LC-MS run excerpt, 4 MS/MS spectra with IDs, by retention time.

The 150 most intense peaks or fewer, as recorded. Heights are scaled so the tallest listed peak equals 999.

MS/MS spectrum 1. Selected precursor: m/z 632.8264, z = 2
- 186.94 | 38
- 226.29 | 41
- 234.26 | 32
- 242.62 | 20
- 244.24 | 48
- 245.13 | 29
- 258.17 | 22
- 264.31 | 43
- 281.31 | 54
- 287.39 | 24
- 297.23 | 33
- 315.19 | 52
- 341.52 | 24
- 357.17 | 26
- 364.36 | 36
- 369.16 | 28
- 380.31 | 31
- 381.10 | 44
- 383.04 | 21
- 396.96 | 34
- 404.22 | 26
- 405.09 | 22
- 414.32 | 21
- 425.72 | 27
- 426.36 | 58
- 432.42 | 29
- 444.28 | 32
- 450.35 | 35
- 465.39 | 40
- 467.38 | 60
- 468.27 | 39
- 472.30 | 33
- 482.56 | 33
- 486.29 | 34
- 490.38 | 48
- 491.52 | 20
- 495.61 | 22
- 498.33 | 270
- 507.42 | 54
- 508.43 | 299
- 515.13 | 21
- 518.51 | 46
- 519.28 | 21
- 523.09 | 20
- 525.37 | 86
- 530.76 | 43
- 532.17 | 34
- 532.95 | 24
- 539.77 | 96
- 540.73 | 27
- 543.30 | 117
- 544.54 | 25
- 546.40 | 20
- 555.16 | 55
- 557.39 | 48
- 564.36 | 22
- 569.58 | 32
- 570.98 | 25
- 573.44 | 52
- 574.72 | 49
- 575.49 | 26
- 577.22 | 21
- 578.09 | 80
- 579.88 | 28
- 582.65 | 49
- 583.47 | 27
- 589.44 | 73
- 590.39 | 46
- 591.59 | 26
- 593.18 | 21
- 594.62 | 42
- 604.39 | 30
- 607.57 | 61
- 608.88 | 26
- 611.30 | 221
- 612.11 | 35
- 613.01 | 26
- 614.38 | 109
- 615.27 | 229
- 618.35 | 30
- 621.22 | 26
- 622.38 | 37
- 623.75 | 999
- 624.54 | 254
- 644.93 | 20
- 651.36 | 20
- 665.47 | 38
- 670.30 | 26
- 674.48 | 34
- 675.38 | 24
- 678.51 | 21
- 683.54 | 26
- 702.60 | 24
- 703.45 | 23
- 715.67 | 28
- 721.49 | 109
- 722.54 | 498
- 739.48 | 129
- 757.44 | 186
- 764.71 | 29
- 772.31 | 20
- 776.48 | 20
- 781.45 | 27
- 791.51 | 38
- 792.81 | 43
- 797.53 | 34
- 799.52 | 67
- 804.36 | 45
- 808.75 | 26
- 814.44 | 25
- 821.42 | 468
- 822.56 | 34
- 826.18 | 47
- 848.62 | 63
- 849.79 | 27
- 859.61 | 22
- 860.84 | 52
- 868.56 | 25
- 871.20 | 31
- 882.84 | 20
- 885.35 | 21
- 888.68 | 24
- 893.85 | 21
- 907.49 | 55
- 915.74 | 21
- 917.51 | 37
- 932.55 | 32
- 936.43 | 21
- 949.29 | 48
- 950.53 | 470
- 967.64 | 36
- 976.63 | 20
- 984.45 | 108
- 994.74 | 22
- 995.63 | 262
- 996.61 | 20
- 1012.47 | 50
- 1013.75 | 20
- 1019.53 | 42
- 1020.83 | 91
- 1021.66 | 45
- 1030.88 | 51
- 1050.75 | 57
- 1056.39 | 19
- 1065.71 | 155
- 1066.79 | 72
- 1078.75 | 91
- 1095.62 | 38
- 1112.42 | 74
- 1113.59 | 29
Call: GEGAEVDVNLQK[Label:13C(6)]
Match confidence: almost certain
Monoisotopic mass: 1263.6402 Da | From protein: AHNAK nucleoprotein (Ahnak, E9Q616) | Taxon: Mus musculus | Order taken from the database: G1-E2, N9-L10, Q11-K12
Peak labels: y2+ = 281.31, y4+ = 508.43, y5+ = 607.57, y6+ = 722.54, y7+ = 821.42, y8+ = 950.53, y10+ = 1078.75, y10++ = 539.77, b3+ = 244.24, b4+ = 315.19, b5+ = 444.28, b6+ = 543.30, b8+ = 757.44, b10+ = 984.45, b4-H2O+ = 297.23, b6-H2O+ = 525.37, b8-H2O+ = 739.48, parent-H2O++ = 623.75, y7+ 13C = 822.56

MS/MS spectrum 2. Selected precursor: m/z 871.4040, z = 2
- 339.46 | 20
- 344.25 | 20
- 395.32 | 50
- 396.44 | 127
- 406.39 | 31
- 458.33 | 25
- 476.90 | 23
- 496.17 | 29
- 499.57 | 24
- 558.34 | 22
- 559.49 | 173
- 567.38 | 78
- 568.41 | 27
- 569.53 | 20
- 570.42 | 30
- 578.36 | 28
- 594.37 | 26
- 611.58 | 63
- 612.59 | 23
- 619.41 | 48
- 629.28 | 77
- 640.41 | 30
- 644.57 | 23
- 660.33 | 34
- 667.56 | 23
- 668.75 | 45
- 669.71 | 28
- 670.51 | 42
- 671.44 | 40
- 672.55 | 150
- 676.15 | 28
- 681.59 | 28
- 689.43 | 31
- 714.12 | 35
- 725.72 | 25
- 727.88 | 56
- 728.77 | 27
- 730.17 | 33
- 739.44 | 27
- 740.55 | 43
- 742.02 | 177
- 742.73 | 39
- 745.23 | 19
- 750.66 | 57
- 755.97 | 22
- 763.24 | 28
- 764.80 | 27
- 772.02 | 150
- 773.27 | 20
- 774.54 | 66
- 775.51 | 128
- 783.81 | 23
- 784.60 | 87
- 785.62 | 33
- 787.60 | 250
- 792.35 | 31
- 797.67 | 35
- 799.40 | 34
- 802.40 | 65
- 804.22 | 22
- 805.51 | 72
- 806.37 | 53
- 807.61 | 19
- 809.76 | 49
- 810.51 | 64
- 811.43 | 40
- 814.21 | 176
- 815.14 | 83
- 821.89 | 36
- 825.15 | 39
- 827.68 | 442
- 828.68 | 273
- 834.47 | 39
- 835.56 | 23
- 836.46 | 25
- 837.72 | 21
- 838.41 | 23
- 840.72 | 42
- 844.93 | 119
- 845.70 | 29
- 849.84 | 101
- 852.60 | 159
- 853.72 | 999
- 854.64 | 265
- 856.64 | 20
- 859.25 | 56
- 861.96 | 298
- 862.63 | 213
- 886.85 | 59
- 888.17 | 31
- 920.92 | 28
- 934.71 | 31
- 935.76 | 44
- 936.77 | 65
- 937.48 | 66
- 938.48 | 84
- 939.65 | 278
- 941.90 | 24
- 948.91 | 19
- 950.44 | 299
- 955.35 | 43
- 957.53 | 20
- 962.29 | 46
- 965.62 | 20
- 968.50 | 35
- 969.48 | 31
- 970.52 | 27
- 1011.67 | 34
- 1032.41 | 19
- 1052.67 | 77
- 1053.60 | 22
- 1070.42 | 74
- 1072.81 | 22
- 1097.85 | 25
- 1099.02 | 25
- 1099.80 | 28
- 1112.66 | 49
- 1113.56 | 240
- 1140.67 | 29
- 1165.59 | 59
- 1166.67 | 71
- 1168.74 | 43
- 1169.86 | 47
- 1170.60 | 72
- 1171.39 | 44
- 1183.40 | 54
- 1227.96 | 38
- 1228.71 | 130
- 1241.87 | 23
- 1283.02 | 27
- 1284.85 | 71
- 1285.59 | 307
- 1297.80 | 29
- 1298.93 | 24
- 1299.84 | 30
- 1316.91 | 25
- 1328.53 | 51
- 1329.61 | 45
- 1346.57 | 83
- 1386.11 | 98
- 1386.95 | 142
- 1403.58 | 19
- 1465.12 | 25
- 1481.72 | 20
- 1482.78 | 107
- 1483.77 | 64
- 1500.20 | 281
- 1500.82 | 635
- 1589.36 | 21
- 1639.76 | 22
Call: IQNTGDYYDLYGGEK[Label:13C(6)]
Match confidence: almost certain
Monoisotopic mass: 1740.7938 Da | From protein: Tyrosine-protein phosphatase non-receptor type 11 (Ptpn11, P35235) | Taxon: Mus musculus | Order taken from the database: I1-Q2, G12-K15
Peak labels: y4+ = 396.44, y5+ = 559.49, y6+ = 672.55, y7+ = 787.60, y8+ = 950.44, y9+ = 1113.56, y10+ = 1228.71, y11+ = 1285.59, y12+ = 1386.95, y13+ = 1500.82, b7+ = 792.35, b11+ = 1346.57, y13-H2O+ = 1482.78, y13-H2O++ = 742.02, b7-H2O+ = 774.54, b7-NH3+ = 775.51, b8-H2O+ = 937.48, b8-NH3+ = 938.48, b9-H2O+ = 1052.67, b10-H2O+ = 1165.59, b10-NH3+ = 1166.67, parent-H2O++ = 862.63

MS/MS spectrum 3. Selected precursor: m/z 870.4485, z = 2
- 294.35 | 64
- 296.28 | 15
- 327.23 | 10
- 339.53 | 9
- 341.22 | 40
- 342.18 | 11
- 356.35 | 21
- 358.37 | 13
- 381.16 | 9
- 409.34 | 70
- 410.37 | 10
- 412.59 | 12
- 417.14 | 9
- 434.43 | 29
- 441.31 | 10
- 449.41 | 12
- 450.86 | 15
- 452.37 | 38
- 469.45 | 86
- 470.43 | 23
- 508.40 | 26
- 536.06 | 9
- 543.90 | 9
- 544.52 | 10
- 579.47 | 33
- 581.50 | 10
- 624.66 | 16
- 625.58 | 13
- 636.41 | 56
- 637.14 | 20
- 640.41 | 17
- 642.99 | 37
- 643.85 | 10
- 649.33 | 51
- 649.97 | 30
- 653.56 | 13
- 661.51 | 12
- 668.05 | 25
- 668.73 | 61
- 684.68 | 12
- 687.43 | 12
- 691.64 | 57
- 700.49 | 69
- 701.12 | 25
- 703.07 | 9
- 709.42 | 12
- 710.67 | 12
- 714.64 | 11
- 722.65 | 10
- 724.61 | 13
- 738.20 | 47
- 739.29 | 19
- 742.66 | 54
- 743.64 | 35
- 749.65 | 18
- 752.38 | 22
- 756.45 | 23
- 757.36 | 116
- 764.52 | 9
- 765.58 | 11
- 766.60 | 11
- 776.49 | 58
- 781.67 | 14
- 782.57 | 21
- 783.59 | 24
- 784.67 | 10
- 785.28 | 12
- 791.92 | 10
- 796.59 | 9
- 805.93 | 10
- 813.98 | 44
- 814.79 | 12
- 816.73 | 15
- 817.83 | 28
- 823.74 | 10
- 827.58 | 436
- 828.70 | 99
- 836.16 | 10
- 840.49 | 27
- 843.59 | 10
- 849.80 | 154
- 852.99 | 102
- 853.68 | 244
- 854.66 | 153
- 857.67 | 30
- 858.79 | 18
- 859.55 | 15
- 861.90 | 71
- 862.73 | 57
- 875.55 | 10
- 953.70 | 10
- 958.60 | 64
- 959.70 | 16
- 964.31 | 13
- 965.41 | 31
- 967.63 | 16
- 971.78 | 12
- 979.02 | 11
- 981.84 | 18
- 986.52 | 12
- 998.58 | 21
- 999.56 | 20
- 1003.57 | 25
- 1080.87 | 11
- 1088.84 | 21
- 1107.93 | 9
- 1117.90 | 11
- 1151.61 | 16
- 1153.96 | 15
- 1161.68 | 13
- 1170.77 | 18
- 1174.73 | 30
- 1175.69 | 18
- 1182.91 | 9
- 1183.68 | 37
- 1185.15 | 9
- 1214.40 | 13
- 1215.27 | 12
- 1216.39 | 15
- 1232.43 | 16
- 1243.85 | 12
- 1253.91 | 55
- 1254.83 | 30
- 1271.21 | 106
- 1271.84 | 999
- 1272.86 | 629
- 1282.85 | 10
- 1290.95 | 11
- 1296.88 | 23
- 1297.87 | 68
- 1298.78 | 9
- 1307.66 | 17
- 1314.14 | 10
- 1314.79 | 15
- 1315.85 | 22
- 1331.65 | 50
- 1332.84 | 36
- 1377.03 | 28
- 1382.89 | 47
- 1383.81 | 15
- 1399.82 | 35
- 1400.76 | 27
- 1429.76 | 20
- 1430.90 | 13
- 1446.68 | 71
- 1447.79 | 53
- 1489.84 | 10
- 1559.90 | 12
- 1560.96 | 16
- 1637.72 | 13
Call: LNIQPSETDYAVDIR[Label:13C(6)]
Match confidence: almost certain
Monoisotopic mass: 1738.8833 Da | From protein: UDP-glucose:glycoprotein glucosyltransferase 1 (Uggt1, Q6P5E4) | Taxon: Mus musculus | Order taken from the database: S6-E7, I14-R15
Peak labels: y2+ = 294.35, y3+ = 409.34, y4+ = 508.40, y5+ = 579.47, y6+ = 742.66, y7+ = 857.67, y8+ = 958.60, y10+ = 1174.73, y11+ = 1271.84, y12+ = 1399.82, y12++ = 700.49, y13++ = 757.36, y14++ = 813.98, b3+ = 341.22, b4+ = 469.45, b7+ = 782.57, b9+ = 998.58, b12+ = 1331.65, b13+ = 1446.68, y7-NH3+ = 840.49, y12-NH3+ = 1382.89, b4-NH3+ = 452.37, y3+ 13C = 410.37, b4+ 13C = 470.43, y7+ 13C = 858.79, y8+ 13C = 959.70, y10+ 13C = 1175.69, y11+ 13C = 1272.86, b12+ 13C = 1332.84, y12-NH3+ 13C = 1383.81, y12+ 13C = 1400.76, b13+ 13C = 1447.79

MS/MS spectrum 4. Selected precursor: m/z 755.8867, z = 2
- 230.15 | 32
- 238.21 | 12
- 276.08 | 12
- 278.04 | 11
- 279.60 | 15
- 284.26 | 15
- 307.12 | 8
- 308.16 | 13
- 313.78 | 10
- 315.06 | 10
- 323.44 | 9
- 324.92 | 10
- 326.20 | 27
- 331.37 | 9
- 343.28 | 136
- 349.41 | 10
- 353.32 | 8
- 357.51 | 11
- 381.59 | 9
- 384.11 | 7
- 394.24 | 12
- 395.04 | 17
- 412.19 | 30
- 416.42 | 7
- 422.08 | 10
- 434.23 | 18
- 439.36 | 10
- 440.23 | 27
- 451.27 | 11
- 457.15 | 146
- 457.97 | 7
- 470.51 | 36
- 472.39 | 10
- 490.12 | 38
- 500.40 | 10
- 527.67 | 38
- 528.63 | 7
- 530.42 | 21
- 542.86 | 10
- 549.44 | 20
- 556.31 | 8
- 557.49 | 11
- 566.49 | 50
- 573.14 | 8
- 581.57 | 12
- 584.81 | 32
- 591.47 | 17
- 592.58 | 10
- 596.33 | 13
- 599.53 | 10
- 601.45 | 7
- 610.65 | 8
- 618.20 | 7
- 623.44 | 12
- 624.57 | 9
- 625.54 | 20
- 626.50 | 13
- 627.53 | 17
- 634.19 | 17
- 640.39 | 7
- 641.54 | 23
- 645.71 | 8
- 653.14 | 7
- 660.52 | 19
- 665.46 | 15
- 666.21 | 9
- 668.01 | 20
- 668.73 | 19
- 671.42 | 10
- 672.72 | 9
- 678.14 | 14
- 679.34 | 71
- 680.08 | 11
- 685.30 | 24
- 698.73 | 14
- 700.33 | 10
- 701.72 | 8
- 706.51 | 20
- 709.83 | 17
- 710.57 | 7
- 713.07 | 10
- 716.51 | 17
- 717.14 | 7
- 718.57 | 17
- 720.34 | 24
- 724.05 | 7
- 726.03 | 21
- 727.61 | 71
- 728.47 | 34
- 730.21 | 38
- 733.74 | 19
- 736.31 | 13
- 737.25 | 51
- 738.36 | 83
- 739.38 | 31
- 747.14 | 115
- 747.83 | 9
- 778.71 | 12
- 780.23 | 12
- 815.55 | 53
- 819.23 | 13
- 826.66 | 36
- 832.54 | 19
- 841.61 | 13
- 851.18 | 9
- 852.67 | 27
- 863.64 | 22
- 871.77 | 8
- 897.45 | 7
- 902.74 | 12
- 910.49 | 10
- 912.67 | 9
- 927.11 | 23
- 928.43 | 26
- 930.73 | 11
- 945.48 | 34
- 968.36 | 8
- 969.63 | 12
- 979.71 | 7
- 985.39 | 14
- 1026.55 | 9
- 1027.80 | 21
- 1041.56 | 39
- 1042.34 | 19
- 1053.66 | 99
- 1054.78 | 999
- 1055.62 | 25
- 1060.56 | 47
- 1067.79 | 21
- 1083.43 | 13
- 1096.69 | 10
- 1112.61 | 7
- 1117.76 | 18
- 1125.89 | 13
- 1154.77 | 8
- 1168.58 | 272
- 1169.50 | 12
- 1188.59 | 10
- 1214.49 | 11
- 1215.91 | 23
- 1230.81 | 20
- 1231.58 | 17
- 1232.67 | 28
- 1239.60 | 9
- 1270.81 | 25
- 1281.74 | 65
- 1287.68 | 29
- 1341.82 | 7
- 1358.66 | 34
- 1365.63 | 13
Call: NDLNPMFLDQVAK[Label:13C(6)]
Match confidence: almost certain
Monoisotopic mass: 1509.7593 Da | From protein: Phospholipase A-2-activating protein (Plaa, P27612) | Taxon: Mus musculus | Order taken from the database: N1-D2, P5-M6, Q10-V11
Peak labels: y5+ = 566.49, y6+ = 679.34, y7+ = 826.66, y9+ = 1054.78, y10+ = 1168.58, y11+ = 1281.74, y11++ = 641.54, b2+ = 230.15, b3+ = 343.28, b4+ = 457.15, b6+ = 685.30, b8+ = 945.48, b9+ = 1060.56, b11+ = 1287.68, b12+ = 1358.66, y5-NH3+ = 549.44, b3-NH3+ = 326.20, b4-NH3+ = 440.23, b8-NH3+ = 928.43, parent-H2O++ = 747.14, b4+ 13C = 457.97, y9+ 13C = 1055.62, y10+ 13C = 1169.50

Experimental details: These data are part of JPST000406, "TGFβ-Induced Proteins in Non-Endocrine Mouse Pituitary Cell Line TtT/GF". The analysed material came from Mus musculus. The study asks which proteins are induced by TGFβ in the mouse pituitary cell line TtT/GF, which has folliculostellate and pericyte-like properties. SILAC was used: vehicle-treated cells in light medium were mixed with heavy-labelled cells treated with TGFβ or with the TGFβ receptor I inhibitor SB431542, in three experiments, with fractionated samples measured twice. Protease for the digest: trypsin. MS instrument: LTQ Orbitrap. Fragment masses are of low resolution, good to about 0.5 m/z.